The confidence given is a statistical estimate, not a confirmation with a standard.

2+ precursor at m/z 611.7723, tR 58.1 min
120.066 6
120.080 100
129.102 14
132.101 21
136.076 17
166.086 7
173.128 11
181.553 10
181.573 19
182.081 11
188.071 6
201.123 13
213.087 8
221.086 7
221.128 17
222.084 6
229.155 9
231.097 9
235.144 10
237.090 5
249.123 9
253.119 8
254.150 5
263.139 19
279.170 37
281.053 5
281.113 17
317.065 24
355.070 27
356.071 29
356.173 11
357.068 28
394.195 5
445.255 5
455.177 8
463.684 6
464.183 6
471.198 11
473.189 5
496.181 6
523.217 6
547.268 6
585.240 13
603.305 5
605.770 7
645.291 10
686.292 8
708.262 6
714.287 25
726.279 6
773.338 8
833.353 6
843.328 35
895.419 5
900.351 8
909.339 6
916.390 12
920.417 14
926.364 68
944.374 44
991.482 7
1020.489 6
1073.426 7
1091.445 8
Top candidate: AFHDNEETFL
Posterior probability: 99%
Molecular formula: C55H75N13O19
Error: -0.1 ppm
Bond coverage: 7 of 9
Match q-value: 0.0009
Source protein: Albumin (ALB, P02768)
Residues: 150-159
Protein's organism: Homo sapiens
Specificity: one end was not made by the enzyme
Order taken from the database: A1-H3
What each peak is: 120.08 is F immonium; 926.36 is b8-H2O; 944.37 is b8; 279.17 is y2; 843.33 is b7; 714.29 is b6; 132.10 is y1; 221.13 is TF-CO internal; 585.24 is b5; 356.17 is b3; 471.20 is b4; 231.10 is ET internal; 249.12 is TF internal; 213.09 is ET-H2O internal; 686.29 is a6; 1091.45 is b9; 1073.43 is b9-H2O; 464.18 is b8-NH3++; 463.68 is b8-H2O++; 496.18 is HDNE internal

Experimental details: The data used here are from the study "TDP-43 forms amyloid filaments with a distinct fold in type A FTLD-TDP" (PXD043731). The sample was obtained from Homo sapiens. Sarkosyl-insoluble, pronase-treated TDP-43 filaments dissolved in HFIP, reduced, alkylated, chymotrypsin-digested, STAGE-tip fractionated; nanoLC C18 (HSS T3) on Orbitrap Eclipse, DDA HCD MS2. The peptides come from proteins digested with chymotrypsin. Instrument: Orbitrap Eclipse, HCD.